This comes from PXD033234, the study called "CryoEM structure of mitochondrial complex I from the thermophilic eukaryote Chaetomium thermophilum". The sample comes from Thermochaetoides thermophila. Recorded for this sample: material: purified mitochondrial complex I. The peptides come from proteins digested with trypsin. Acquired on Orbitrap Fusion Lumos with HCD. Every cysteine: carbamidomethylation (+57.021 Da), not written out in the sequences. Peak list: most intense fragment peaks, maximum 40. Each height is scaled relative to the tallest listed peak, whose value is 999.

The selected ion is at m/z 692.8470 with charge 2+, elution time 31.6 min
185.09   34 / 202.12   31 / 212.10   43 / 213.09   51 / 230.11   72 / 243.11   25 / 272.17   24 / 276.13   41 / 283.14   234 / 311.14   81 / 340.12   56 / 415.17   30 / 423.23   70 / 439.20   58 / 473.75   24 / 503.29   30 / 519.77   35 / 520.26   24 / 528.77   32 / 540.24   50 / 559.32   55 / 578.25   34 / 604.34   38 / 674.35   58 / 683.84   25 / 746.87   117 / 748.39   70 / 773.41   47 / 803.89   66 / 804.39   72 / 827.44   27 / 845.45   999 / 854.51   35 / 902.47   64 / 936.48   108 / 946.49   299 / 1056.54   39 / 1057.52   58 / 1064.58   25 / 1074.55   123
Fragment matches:
ion	m/z
y5	503.29
y6 +T	604.34
y8 +GS	748.39
y9 +P	845.45
y9^2	423.23
y10 +T	946.49
y10^2	473.75
y11 +Q	1074.55
b2 +YF	311.14
b3 +Q	439.20
b4 +T	540.24
y7-NH3	674.35
y9-H2O	827.44
y11-H2O	1056.54
y11-NH3	1057.52
y11-H2O^2	528.77
a2	283.14
precursor-H2O^2	683.84
internal QT-CO	202.12
internal QT-H2O	212.10
internal QT	230.11
internal FQ	276.13
Candidate: YFQTPGSTASGLR (0.99)
Modifications: none
Calculated mass: 1383.6783 Da
Mass error: +0.8 ppm
Share of listed intensity explained: 73%
Backbone bonds with an ion: 6 of 12
Organism: Chaetomium thermophilum
Precursor neutral mass: 1383.679 Da
Stretches of unproven order: Y1-F2, G6-S7, A9-R13